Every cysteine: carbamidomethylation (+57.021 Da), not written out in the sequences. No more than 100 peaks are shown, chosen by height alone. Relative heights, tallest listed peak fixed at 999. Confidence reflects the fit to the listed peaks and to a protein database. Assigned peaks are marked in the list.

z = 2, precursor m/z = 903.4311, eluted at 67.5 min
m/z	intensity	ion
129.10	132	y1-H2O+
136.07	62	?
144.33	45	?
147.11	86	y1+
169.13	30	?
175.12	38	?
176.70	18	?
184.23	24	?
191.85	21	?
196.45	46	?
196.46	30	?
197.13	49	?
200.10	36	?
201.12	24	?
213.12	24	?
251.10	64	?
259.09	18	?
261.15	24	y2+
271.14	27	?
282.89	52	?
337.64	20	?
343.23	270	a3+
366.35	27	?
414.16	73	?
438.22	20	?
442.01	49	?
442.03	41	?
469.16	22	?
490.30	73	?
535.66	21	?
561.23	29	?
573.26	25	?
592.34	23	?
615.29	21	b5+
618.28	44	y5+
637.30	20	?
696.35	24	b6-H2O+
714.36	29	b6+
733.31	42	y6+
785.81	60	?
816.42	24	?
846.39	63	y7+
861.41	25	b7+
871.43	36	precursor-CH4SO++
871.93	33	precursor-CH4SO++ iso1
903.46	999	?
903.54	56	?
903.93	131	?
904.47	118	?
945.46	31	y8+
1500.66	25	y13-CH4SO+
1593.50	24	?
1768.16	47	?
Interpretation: KIEEDVM(+15.99)VLDDQNNK
Certainty: very strong, 99%
PTMs: oxidation on M7
Theoretical neutral mass: 1804.8513 Da
Cleavages seen: 8 of 14
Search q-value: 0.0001
Organism: Sparus aurata
Order not shown by the fragments: K1-D5, D11-N13

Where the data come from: The sample analysed here came from Sparus aurata. Sample conditions: material: skin mucus; treatment: hypoxia. The peptides come from proteins digested with trypsin. The mass spectrometer used for acquisition was Q Exactive.